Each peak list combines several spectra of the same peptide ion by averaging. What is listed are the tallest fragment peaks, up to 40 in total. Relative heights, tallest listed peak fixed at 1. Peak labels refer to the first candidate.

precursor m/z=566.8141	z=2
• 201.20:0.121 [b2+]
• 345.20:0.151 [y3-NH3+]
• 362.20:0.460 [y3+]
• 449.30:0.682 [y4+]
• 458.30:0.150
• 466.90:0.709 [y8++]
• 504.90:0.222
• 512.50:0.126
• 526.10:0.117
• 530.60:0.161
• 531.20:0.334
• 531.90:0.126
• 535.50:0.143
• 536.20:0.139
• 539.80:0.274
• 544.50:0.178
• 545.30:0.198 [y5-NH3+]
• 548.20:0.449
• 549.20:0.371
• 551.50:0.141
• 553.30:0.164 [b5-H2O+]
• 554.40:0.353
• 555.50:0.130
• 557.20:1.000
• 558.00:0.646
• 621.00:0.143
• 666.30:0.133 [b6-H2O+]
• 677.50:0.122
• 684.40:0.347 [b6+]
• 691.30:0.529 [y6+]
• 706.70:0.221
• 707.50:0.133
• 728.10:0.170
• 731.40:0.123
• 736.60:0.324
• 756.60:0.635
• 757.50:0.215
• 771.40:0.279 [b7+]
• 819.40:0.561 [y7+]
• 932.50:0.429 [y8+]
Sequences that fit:
* SLLQEISSQK | 99%
Mods: none; Elemental formula: C48H85N13O18; Share of listed intensity explained: 40%; Cleavages seen: 5 of 9; Organism: Schizosaccharomyces pombe; Order not fixed by the main ion series: S1-L2, E5-I6, S8-K10

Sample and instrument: The sample was sourced from Schizosaccharomyces pombe. The fragments were produced by CID. Fragments were measured at unit resolution, so match them within 0.5 m/z.